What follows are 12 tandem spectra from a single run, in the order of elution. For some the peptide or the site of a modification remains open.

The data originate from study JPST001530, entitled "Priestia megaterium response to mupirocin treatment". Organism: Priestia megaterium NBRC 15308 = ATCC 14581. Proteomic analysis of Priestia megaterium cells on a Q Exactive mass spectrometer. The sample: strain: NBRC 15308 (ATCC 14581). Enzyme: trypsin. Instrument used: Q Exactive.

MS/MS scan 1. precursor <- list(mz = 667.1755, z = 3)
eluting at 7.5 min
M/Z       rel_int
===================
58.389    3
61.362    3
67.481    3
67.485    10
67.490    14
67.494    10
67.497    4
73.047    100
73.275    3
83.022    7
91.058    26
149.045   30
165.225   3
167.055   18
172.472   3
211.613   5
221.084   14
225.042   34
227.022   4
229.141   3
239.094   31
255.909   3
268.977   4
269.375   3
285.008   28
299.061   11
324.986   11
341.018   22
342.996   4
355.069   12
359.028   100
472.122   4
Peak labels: none made
Possible sequences: no reliable match

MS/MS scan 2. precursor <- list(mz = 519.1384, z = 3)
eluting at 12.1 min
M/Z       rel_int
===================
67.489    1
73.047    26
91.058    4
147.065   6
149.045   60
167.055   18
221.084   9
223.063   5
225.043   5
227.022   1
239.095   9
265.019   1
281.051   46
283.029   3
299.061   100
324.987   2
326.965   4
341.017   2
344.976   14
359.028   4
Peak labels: none made
Possible sequences: not identified

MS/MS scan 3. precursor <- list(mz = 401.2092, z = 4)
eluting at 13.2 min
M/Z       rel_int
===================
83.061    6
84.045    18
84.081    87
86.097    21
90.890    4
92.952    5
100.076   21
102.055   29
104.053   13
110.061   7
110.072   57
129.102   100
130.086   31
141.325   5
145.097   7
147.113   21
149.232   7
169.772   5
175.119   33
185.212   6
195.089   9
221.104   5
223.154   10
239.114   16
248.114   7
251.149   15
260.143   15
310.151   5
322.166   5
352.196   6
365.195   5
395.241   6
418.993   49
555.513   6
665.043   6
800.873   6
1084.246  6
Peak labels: none made
Possible sequences: no confident match

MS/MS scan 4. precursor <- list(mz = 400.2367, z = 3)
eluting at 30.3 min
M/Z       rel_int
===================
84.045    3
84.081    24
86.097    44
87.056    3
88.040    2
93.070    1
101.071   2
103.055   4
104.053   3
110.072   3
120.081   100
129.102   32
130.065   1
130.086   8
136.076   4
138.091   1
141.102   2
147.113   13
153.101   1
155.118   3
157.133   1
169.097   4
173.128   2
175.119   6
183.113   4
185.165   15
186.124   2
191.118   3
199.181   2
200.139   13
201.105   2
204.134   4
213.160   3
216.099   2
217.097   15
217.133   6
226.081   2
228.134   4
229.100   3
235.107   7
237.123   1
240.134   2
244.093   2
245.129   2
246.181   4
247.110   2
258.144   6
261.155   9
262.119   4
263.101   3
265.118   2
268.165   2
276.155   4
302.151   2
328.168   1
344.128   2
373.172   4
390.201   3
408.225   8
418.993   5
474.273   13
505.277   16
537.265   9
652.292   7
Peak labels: Imm-K-NH3 84.08, Imm-L/I 86.10, a1 87.06, Imm-F 120.08, y1-H2O 129.10, y1-NH3 130.09, int(PA-CO) 141.10, y1 147.11, int(PA) 169.10, y2-H2O 186.12, a2 200.14, y2 204.13, int(PF-CO) 217.13, b2 228.13, int(PF) 245.13, y3 261.16, int(FGG) 262.12, int(PAV) 268.17, int(PFG) 302.15, y4 408.23, y5 505.28
Possible sequences:
1) NLAKPAVPFGGK - 85%
Formula: C56H91N15O14
Calculated monoisotopic mass: 1197.6870 Da
Precursor error: +1.1 ppm
Share of listed intensity explained: 65%
Protein's organism: Priestia megaterium
Order not shown by the fragments: N1-L2, A3-V7

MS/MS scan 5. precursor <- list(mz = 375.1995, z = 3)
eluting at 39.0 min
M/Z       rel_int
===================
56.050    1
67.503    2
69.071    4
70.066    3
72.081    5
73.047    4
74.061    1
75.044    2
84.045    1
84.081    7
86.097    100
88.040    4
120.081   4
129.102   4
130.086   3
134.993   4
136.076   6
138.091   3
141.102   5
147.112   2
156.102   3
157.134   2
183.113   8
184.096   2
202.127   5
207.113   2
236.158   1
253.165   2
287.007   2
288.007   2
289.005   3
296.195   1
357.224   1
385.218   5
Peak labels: none made
Possible sequences: unidentified

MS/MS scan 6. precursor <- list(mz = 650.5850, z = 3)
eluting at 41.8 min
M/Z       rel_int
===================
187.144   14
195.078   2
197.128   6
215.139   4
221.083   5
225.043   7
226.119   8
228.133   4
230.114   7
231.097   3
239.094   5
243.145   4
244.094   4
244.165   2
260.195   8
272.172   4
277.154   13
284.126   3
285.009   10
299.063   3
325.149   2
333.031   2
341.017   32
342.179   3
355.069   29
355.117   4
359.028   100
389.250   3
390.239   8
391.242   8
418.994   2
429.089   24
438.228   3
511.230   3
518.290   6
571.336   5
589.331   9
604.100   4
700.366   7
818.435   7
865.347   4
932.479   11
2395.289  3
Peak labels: none made
Possible sequences: no reliable match

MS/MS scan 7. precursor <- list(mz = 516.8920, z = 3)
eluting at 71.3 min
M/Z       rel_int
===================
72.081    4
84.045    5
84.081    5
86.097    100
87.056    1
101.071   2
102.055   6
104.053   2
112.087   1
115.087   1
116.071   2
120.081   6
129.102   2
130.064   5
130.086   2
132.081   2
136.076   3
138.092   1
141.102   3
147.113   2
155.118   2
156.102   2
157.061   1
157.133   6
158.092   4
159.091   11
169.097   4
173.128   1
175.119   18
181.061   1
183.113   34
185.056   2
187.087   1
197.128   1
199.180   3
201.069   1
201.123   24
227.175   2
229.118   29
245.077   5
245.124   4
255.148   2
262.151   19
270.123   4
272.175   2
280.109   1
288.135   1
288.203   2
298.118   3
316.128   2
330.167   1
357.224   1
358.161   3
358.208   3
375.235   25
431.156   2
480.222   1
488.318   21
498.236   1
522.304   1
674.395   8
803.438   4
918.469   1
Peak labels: none made
Possible sequences: unassigned
Some peaks fit a peptide that may have been co-isolated: LDEWILSR [z=2] - y1 175.12, b2 229.12, y2 262.15, b3 358.16, y3 375.24, y4 488.32, y5 674.40, y6 803.44, y7 918.47

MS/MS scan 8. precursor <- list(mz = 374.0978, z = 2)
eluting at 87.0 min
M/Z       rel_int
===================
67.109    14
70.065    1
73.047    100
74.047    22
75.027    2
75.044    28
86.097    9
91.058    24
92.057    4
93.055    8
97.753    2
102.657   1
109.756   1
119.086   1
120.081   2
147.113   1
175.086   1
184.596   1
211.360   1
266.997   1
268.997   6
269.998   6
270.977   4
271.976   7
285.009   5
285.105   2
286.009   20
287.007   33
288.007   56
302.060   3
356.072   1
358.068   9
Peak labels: none made
Possible sequences: unidentified

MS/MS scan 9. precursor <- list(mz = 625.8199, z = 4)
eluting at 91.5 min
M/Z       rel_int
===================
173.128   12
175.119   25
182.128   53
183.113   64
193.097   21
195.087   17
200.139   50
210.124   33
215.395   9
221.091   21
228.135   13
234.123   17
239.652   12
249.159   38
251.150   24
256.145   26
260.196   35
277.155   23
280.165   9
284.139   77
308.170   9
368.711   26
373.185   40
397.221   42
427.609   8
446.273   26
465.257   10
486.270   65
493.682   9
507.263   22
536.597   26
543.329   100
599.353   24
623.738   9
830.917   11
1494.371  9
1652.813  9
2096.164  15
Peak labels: int(GY-CO) 193.10, int(HG) 195.09, a2 200.14, b2-H2O 210.12, int(GY) 221.09, b2 228.14, int(YI-CO) 249.16, int(IH) 251.15, int(PW-CO) 256.15, y2 260.20, int(YI) 277.16, int(PW) 284.14, int(IHG) 308.17, b6-H2O²⁺ 368.71, b3-H2O 373.19, b7-H2O²⁺ 397.22, y3 446.27, b4-H2O 486.27, y7²⁺ 507.26, y4 543.33, b5-H2O 599.35
Possible sequences:
1) QVYIIHGYGASPSNHWFPWLK - 90%
Formula: C122H166N30O28
Calculated monoisotopic mass: 2499.2488 Da
Precursor error: +0.7 ppm
Share of listed intensity explained: 70%
Protein's organism: Priestia megaterium
Order not shown by the fragments: Q1-V2, Y3-N14, H15-F17, L20-K21

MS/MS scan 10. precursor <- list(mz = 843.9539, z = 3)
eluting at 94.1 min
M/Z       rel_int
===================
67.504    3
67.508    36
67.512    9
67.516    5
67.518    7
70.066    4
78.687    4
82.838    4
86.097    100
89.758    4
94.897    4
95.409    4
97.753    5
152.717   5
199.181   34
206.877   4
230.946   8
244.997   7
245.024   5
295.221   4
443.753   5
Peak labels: none made
Possible sequences: unassigned

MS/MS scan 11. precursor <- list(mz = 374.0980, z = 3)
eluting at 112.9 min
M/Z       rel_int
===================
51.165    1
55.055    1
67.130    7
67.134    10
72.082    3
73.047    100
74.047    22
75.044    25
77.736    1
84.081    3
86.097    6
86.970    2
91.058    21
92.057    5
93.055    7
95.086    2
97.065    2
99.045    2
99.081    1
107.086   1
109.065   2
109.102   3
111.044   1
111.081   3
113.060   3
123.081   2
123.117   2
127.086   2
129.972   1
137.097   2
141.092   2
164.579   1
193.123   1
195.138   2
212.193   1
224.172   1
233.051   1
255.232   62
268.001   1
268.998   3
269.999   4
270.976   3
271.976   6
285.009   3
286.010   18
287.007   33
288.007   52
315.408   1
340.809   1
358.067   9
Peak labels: none made
Possible sequences: unknown

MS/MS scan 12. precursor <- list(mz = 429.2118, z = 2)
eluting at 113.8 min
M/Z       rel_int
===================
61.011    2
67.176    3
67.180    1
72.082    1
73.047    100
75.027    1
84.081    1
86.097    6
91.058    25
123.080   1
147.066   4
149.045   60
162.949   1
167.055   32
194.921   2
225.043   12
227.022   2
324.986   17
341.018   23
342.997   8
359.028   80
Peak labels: none made
Possible sequences: not identified